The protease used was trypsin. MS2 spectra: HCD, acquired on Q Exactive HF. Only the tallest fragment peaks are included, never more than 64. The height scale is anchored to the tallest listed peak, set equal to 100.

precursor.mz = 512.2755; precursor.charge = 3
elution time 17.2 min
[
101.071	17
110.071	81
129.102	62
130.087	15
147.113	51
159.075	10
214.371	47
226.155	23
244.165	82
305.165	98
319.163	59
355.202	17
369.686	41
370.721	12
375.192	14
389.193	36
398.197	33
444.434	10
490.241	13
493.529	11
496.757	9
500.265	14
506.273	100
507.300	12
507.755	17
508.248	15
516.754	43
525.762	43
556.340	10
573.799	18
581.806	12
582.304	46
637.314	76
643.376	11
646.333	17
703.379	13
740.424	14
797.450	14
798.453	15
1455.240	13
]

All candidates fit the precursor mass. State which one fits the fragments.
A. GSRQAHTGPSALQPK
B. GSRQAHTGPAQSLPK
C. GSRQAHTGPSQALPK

A, sequence GSRQAHTGPSALQPK.

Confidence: high
Assigned peaks:
| m/z | ion |
|---|---|
| 147.113 | y(1) |
| 244.165 | y(2) |
| 556.340 | y(5) |
| 643.376 | y(6) |
| 740.424 | y(7) |
| 370.721 | y(7)^2 |
| 797.450 | y(8) |
| 500.265 | b(5) |
| 637.314 | b(6) |
| 319.163 | b(6)^2 |
| 369.686 | b(7)^2 |
| 398.197 | b(8)^2 |
| 490.241 | b(10)^2 |
| 525.762 | b(11)^2 |
| 582.304 | b(12)^2 |
| 646.333 | b(13)^2 |
| 129.102 | y(1)-H2O |
| 130.087 | y(1)-NH3 |
| 226.155 | y(2)-H2O |
| 355.202 | y(3)-NH3 |
| 389.193 | b(8)-H2O^2 |
| 516.754 | b(11)-H2O^2 |
| 506.273 | p-H2O^3 |
| 159.075 | int(TG) |
| 101.071 | Q immonium |
| 110.071 | H immonium |